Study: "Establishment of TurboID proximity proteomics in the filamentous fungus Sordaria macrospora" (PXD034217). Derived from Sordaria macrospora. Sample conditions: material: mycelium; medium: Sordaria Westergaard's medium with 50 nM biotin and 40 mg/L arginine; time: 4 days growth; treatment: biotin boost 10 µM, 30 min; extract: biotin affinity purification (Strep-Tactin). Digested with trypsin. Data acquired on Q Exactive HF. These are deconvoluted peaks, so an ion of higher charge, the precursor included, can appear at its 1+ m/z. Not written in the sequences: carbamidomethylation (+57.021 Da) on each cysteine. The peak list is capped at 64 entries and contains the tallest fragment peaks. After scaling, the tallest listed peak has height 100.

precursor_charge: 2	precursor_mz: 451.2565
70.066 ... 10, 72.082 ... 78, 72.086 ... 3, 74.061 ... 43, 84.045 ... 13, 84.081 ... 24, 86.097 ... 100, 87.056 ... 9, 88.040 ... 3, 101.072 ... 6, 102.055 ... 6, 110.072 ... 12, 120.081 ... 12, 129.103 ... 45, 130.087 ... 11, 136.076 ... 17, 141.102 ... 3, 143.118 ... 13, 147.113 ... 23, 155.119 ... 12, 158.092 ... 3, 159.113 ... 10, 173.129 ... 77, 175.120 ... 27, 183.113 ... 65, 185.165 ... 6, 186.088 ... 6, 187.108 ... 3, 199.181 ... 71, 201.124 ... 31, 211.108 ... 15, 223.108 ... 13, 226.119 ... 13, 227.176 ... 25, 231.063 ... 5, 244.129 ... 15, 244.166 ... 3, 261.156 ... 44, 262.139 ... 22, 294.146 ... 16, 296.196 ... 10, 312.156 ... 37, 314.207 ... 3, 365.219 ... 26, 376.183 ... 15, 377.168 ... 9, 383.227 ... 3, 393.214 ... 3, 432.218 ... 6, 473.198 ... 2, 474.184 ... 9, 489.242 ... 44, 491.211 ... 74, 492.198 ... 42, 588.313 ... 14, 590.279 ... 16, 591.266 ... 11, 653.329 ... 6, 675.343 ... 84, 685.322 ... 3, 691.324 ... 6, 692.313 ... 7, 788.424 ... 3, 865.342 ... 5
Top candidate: LLSVGGAER
Assignment confidence: 0.99
Calculated monoisotopic mass: 900.5029 Da
Bond coverage: 6 of 8
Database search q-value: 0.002
Species: Sordaria macrospora
Precursor neutral mass: 900.498 Da
Labelled peaks:
70.066 ... 10 = ?, 72.082 ... 78 = imm. V, 72.086 ... 3 = ?, 74.061 ... 43 = ?, 84.045 ... 13 = imm. E-H2O, 84.081 ... 24 = ?, 86.097 ... 100 = imm. L/I, 87.056 ... 9 = ?, 88.040 ... 3 = ?, 101.072 ... 6 = ?, 102.055 ... 6 = imm. E, 110.072 ... 12 = ?, 120.081 ... 12 = ?, 129.103 ... 45 = ?, 130.087 ... 11 = ?, 136.076 ... 17 = ?, 141.102 ... 3 = ?, 143.118 ... 13 = ?, 147.113 ... 23 = ?, 155.119 ... 12 = ?, 158.092 ... 3 = y1-NH3, 159.113 ... 10 = ?, 173.129 ... 77 = ?, 175.120 ... 27 = y1, 183.113 ... 65 = ?, 185.165 ... 6 = ?, 186.088 ... 6 = int(GGA), 187.108 ... 3 = ?, 199.181 ... 71 = a2, 201.124 ... 31 = ?, 211.108 ... 15 = ?, 223.108 ... 13 = ?, 226.119 ... 13 = int(SVG-H2O), 227.176 ... 25 = b2, 231.063 ... 5 = ?, 244.129 ... 15 = int(SVG), 244.166 ... 3 = ?, 261.156 ... 44 = ?, 262.139 ... 22 = ?, 294.146 ... 16 = ?, 296.196 ... 10 = b3-H2O, 312.156 ... 37 = ?, 314.207 ... 3 = b3, 365.219 ... 26 = ?, 376.183 ... 15 = ?, 377.168 ... 9 = ?, 383.227 ... 3 = ?, 393.214 ... 3 = ?, 432.218 ... 6 = y4, 473.198 ... 2 = ?, 474.184 ... 9 = ?, 489.242 ... 44 = y5, 491.211 ... 74 = ?, 492.198 ... 42 = ?, 588.313 ... 14 = y6, 590.279 ... 16 = ?, 591.266 ... 11 = ?, 653.329 ... 6 = ?, 675.343 ... 84 = y7, 685.322 ... 3 = ?, 691.324 ... 6 = ?, 692.313 ... 7 = ?, 788.424 ... 3 = y8, 865.342 ... 5 = ?